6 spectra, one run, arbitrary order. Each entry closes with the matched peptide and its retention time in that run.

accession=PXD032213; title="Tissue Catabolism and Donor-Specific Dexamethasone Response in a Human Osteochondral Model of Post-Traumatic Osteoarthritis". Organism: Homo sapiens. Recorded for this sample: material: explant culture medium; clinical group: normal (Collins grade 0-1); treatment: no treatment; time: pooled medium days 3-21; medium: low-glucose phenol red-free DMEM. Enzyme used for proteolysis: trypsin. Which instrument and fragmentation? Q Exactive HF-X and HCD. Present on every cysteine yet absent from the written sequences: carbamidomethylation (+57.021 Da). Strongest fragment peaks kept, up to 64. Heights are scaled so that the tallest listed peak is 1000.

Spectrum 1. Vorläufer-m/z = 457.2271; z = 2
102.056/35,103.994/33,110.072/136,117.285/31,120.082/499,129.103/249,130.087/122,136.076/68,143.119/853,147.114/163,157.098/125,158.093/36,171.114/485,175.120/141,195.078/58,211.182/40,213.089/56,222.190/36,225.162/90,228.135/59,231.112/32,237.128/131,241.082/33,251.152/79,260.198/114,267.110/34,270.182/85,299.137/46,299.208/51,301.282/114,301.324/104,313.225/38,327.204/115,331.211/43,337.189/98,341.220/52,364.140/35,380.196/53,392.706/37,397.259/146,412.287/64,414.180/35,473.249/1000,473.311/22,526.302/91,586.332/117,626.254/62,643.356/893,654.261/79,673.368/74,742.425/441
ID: [Gln->pyro-Glu]-QEFEHLK
Est. probability: 0.99
Alternatives: none in contention
Fragment matches:
ion	m/z
immonium E	102.06
immonium H	110.07
immonium F	120.08
y1-H2O	129.10
y1-NH3	130.09
y1	147.11
a2	213.09
b2	241.08
y2	260.20
y5++	337.19
internal EHL	380.20
y6-H2O++	392.71
y3	397.26
internal FEH	414.18
y4	526.30
b5	654.26
y5	673.37
Elution time: 20.8 minutes

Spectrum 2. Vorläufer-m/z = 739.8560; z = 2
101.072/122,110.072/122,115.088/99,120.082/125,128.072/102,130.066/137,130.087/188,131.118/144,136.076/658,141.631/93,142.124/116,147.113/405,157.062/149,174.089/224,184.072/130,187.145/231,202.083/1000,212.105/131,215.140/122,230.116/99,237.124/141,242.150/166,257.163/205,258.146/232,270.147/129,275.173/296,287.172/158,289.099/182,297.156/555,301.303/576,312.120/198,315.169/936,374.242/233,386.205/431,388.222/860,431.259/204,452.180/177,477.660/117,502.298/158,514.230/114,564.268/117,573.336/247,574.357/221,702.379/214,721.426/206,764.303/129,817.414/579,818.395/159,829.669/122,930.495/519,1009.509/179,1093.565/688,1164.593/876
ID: [Gln->pyro-Glu]-QEAGTCQFSLVQK
Est. probability: 0.99
Alternatives: none in contention
Fragment matches:
ion	m/z
immonium Q	101.07
immonium F	120.08
y1-NH3	130.09
y1	147.11
y2-H2O	257.16
y2-NH3	258.15
y2	275.17
b3	312.12
y3	374.24
b5-H2O	452.18
y5	574.36
y6	721.43
y8	1009.51
Elution time: 33.8 minutes

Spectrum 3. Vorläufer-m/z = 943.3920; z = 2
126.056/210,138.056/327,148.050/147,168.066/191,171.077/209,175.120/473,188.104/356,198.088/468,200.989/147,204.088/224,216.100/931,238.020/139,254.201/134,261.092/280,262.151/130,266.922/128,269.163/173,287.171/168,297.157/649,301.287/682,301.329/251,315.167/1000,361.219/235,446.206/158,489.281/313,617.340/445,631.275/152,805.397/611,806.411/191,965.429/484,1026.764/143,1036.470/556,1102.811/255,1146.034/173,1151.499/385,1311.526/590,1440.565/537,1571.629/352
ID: NTVMECDACGMQQSVR
Est. probability: 0.99
Alternatives: none in contention
Fragment matches:
ion	m/z
y1	175.12
a2	188.10
b2-H2O	198.09
b2	216.10
internal ME	261.09
a3	287.17
b3-H2O	297.16
b3	315.17
y3	361.22
b4	446.21
y4	489.28
y5	617.34
y7	805.40
y8	965.43
y9	1036.47
y10	1151.50
y11	1311.53
y12	1440.57
y13	1571.63
Elution time: 21.5 minutes

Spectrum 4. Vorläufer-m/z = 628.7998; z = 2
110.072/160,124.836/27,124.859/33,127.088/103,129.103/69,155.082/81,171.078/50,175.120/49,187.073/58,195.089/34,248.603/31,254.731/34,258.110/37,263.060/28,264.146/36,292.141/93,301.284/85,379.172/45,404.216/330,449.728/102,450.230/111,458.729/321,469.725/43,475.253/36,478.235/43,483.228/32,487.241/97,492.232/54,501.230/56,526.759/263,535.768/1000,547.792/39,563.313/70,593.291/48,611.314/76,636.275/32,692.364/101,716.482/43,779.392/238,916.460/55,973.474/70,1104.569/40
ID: ADPGHSEISSTR
Est. probability: 0.99
Alternatives: none in contention
Fragment matches:
ion	m/z
immonium H	110.07
internal PG-CO	127.09
internal PG	155.08
y1	175.12
b2	187.07
internal GH	195.09
internal PGH	292.14
internal PGHS	379.17
y8-H2O++	449.73
y4	450.23
y8++	458.73
y9-H2O++	478.24
y9++	487.24
y10-H2O++	526.76
y10++	535.77
y5	563.31
y6	692.36
y7	779.39
y8	916.46
y9	973.47
Elution time: 11.0 minutes

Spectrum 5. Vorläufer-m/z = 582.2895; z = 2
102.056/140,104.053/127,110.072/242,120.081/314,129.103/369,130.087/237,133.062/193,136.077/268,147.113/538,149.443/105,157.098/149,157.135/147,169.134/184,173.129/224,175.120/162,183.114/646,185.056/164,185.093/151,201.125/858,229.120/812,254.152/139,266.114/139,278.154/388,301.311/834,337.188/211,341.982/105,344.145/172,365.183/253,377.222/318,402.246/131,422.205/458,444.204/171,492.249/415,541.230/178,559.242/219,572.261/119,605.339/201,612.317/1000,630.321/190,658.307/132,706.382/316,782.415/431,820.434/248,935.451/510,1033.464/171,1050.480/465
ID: LDDNTLDVMK
Est. probability: 0.99
Alternatives: none in contention
Fragment matches:
ion	m/z
immonium M	104.05
y1-H2O	129.10
y1-NH3	130.09
y1	147.11
a2	201.13
b2	229.12
y2	278.15
b3	344.15
y3	377.22
y4	492.25
b5-H2O	541.23
b5	559.24
y5	605.34
y6	706.38
y7	820.43
y8	935.45
y9-NH3	1033.46
y9	1050.48
Elution time: 27.9 minutes

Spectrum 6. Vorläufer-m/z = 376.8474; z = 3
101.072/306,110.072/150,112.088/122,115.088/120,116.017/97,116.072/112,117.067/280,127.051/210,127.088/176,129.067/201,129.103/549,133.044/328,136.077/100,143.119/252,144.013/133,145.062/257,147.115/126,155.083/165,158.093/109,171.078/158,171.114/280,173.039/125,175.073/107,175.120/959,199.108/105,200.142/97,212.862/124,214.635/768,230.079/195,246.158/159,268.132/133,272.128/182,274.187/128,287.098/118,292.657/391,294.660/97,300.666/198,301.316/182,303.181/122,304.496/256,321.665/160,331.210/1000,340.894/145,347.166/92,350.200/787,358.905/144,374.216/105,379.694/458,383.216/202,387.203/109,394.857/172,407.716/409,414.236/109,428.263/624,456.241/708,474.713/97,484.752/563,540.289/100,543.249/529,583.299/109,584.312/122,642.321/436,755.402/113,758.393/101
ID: SGDNLVCHAR
Est. probability: 0.99
Alternatives: none in contention
Fragment matches:
ion	m/z
immonium H	110.07
immonium R-NH3	112.09
a2	117.07
b2-H2O	127.05
immonium C(cam)	133.04
b2	145.06
y1-NH3	158.09
y1	175.12
y2	246.16
y4++	272.13
internal GDN	287.10
y5++	321.67
y3	383.22
y4	543.25
y5	642.32
y6	755.40
Elution time: 11.8 minutes